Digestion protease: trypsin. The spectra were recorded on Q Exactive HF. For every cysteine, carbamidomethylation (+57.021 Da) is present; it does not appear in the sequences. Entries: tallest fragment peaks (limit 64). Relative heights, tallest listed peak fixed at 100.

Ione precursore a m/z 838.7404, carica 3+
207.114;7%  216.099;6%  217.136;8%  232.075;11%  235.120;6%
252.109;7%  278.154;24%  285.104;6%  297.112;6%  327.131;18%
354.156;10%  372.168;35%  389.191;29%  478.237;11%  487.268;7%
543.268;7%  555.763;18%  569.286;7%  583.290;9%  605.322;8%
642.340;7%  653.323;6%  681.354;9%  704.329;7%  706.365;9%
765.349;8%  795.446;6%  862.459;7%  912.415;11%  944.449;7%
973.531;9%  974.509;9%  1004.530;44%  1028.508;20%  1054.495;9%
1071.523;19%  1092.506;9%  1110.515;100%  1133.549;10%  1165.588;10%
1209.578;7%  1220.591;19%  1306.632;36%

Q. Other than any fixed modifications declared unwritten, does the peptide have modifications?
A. Modified: yes (carbamylation on K4).

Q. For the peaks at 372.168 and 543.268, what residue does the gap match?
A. Gap: 171.100 | Match: lysine (K) with carbamylation | Residue mass: 171.101

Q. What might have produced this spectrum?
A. AYHK[Carbamyl]VDSINHPVPTFGTEAEMK - high

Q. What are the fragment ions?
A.
1110.52 → y10
1306.63 → y12
372.17 → b3
389.19 → y3-H2O
278.15 → y2
1071.52 → b9
555.76 → y10²⁺
912.42 → y8
478.24 → y4
354.16 → b3-H2O
1092.51 → y10-H2O
765.35 → y7
1209.58 → y11
642.34 → b5
207.11 → a2
543.27 → b4
252.11 → int. NH
235.12 → int. HP
653.32 → b11²⁺